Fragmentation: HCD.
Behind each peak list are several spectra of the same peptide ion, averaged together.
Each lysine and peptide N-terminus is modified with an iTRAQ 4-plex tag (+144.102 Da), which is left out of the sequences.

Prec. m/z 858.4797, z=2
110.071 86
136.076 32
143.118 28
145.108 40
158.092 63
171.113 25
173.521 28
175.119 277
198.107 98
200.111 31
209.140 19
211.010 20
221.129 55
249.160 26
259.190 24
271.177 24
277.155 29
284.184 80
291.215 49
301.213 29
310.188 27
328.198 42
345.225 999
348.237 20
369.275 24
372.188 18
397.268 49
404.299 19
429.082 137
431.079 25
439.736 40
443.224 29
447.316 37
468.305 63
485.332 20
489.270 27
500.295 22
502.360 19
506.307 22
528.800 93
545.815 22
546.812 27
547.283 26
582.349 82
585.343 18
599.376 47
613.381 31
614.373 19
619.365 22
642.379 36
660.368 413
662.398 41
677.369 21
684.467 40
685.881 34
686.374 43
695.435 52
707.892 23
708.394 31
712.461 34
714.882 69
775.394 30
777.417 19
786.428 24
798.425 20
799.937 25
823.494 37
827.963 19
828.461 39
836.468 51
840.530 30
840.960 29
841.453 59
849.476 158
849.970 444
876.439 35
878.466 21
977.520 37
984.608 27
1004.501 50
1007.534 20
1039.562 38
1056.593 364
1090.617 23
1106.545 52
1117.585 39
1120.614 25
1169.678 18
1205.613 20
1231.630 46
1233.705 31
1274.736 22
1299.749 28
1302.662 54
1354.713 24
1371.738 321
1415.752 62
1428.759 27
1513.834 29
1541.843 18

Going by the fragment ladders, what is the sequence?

From precursor m/z 858.4797 and charge 2+, the neutral mass comes to 1714.945 Da.

The y series is read from the C-terminus and starts from water plus a proton (19.018):
y1 175.119: +156.101 = R
y3 345.225: +170.106 = tentatively A + V, or G + L/I, order unknown
y5 547.283: +202.058 = tentatively A + M, or C + V, or D + S, order unknown
y6 660.368: +113.085 = L/I
y7 775.394: +115.026 = D
y8 876.439: +101.045 = T
y9 1004.501: +128.062 = Q
y10 1117.585: +113.084 = L/I
y11 1231.630: +114.045 = N
y12 1302.662: +71.032 = A
y13 1415.752: +113.090 = L/I
Last y ion to whole peptide (MH+): 300.20 = R with the terminal +144.10

b series, N-terminal residue first, counted from a proton (1.007):
b1 301.213: +300.206 = R with the terminal +144.10
b3 485.332: +184.119 = tentatively A + L/I, order unknown
b4 599.376: +114.044 = N
b5 712.461: +113.085 = L/I
b? 1056.593: +344.132 = a gap (residues unknown)
b? 1169.678: +113.085 = L/I
b? 1371.738: +202.060 = tentatively A + M, or C + V, or D + S, order unknown
b? 1428.759: +57.021 = G
b? 1541.843: +113.084 = L/I
Gap from the last b ion to MH+ - H2O: 156.10 = R

So far the sequence reads RLANLQTDL<202.060>GLR, with masses in place of the unread parts. Any L could be I.

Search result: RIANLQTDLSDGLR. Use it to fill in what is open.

202.060 = SD (calculated 202.059)
Total: 1714.945 Da calculated, 1714.945 Da from the precursor.

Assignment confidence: secure, 99%
Annotation: [(143.12, "internal GL-CO"), (145.11, "intact tag"), (158.09, "y1-NH3"), (171.11, "internal GL"), (175.12, "y1"), (271.18, "y2-NH3"), (301.21, "b1"), (328.20, "y3-NH3"), (345.23, "y3"), (397.27, "b2-NH3"), (443.22, "y4-NH3"), (468.31, "b3-NH3"), (485.33, "b3"), (528.80, "b8^2"), (547.28, "y5"), (582.35, "b4-NH3"), (585.34, "b9^2"), (599.38, "b4"), (660.37, "y6"), (677.37, "b11-H2O^2"), (684.47, "a5"), (686.37, "b11^2"), (695.44, "b5-NH3"), (712.46, "b5"), (714.88, "b12^2"), (775.39, "y7"), (823.49, "b6-NH3"), (849.48, "parent-H2O^2"), (849.97, "parent-NH3^2"), (876.44, "y8"), (1004.50, "y9"), (1039.56, "b8-NH3"), (1056.59, "b8"), (1117.59, "y10"), (1169.68, "b9"), (1231.63, "y11"), (1302.66, "y12"), (1354.71, "b11-NH3"), (1371.74, "b11"), (1415.75, "y13"), (1428.76, "b12"), (1513.83, "a13"), (1541.84, "b13")]